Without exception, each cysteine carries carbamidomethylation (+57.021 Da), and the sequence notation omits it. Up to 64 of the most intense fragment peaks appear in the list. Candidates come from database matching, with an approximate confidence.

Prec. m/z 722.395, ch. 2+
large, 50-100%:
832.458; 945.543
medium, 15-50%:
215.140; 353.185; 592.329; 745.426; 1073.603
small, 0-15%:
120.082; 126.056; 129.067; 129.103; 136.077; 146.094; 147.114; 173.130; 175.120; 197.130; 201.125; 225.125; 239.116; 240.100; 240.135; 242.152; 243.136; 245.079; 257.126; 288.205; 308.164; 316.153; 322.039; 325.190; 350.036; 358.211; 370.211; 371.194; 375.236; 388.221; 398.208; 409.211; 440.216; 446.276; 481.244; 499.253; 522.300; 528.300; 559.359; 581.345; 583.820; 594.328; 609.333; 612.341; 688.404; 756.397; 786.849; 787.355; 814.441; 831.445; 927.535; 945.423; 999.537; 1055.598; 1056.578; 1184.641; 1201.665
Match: EIQQLSGEIASLR (99%)
Modified residues: none
Elemental formula: C61H106N18O22
Monoisotopic mass: 1442.7729 Da
Matched intensity: 79%
Backbone bonds with an ion: 11 of 12
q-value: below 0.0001
From protein: Ribosome-binding protein 1-like isoform X1 (LOC113504836, A0A7E5WSG9)
Protein positions: 600-612
Precursor neutral mass: 1442.775 Da
Order not fixed by the main ion series: E1-I2
Peak assignments:
175.120 y1+
288.205 y2+
375.236 y3+
446.276 y4+
559.359 y5+
688.404 y6+
745.426 y7+
832.458 y8+
945.543 y9+
1073.603 y10+
1201.665 y11+
243.136 b2+
371.194 b3+
499.253 b4+
612.341 b5+
756.397 b7+
358.211 y3-NH3+
814.441 y8-H2O+
927.535 y9-H2O+
1055.598 y10-H2O+
1056.578 y10-NH3+
528.300 y10-H2O++
1184.641 y11-NH3+
592.329 y11-H2O++
225.125 b2-H2O+
353.185 b3-H2O+
481.244 b4-H2O+
594.328 b5-H2O+
215.140 a2+
173.130 internal-LS-CO
201.125 internal-LS
242.152 internal-IQ
257.126 internal-QQ
370.211 internal-IQQ

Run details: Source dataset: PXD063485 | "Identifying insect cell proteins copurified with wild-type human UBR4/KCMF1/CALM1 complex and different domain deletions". The analysed material came from Trichoplusia ni. Recorded for this sample: strain: High Five cells; material: purified recombinant human UBR4/KCMF1/CALM1 complex with copurified insect proteins; extract: HisTrap affinity and size-exclusion purification. Protein digestion was performed with trypsin. Spectra from Orbitrap Exploris 480, fragmentation method HCD.